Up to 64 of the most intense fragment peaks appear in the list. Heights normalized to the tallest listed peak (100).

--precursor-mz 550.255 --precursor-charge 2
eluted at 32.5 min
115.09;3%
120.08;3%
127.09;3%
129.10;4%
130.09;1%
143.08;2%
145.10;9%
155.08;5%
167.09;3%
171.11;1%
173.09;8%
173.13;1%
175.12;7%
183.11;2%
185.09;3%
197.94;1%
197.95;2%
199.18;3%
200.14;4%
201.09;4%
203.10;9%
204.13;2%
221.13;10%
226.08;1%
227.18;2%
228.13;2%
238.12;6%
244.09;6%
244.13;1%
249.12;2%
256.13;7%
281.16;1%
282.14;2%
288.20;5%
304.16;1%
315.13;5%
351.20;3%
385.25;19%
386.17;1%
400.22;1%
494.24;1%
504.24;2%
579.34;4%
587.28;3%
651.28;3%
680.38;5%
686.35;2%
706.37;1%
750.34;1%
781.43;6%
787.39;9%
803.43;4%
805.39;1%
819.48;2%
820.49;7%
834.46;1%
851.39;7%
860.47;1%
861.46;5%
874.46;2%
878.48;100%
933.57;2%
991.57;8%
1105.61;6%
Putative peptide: TFTVM[Oxidation]AEER
Chance of being right: 90%
Chemical formula: C46H74N12O17S | Bond coverage: 6 of 8 | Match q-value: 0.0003 | Taxon: Schistosoma mansoni | Order taken from the database: T1-F2, A6-E7
Interpreted peaks:
221.13  a2
787.39  y7-CH4SO
175.12  y1
851.39  y7
120.08  F immonium
651.28  y5
587.28  y5-CH4SO
504.24  y4
249.12  b2
686.35  y6-CH4SO
750.34  y6
304.16  y2

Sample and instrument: Source organism: Schistosoma mansoni. Experimental condition: material: esophageal fragment of adult worm; time: adult, 45 days after mouse infection. Enzyme used for proteolysis: trypsin. Measured on Q Exactive HF.